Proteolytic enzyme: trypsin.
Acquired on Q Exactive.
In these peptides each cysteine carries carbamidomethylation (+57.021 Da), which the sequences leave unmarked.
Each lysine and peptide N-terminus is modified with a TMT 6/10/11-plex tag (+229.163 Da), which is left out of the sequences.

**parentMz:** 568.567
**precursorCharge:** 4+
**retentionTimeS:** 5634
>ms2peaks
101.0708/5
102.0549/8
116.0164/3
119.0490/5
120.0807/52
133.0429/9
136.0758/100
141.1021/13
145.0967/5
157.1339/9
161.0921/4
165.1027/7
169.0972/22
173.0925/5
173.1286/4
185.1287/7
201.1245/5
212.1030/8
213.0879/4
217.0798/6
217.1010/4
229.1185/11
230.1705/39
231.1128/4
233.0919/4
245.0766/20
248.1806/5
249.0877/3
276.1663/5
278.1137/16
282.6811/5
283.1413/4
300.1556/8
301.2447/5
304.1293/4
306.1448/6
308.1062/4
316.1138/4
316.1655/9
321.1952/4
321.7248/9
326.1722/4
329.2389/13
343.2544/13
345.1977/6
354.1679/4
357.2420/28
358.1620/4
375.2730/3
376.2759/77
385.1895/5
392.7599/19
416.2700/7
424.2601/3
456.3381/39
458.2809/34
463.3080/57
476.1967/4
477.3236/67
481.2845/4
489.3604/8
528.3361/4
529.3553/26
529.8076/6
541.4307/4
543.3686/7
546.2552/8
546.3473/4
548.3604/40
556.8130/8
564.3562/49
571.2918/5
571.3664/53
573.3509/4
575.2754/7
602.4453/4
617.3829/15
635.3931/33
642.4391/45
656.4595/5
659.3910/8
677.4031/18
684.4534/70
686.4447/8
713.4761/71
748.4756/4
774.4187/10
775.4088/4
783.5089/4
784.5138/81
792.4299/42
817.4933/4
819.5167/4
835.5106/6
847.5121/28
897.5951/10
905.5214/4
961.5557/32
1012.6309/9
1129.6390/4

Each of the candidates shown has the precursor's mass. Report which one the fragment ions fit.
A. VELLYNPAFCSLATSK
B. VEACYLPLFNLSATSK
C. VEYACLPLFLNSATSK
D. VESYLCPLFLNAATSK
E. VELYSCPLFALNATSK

Answer: A

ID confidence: 99%
Ion assignments:
Imm-E	102.0549
Imm-F	120.0807
Imm-C(cam)	133.0429
Imm-Y	136.0758
internal PA-CO	141.1021
internal AT-CO	145.0967
internal LA-CO	157.1339
internal PA	169.0972
internal AT	173.0925
internal SL-CO	173.1286
internal LA	185.1287
internal SL	201.1245
internal NP	212.1030
whole tag	230.1705
internal YN	278.1137
y3²⁺	282.6811
internal NPA	283.1413
a1	301.2447
internal FC	308.1062
internal PAF	316.1655
b1	329.2389
y1	376.2759
b2	458.2809
y2	463.3080
internal PAFC	476.1967
a3	543.3686
y3-H2O	546.3473
y3	564.3562
b3	571.3664
y4-H2O	617.3829
y4	635.3931
a4	656.4595
b4	684.4534
y5	748.4756
y6-H2O	817.4933
a5	819.5167
y6	835.5106
b5	847.5121
b6	961.5557
b8	1129.6390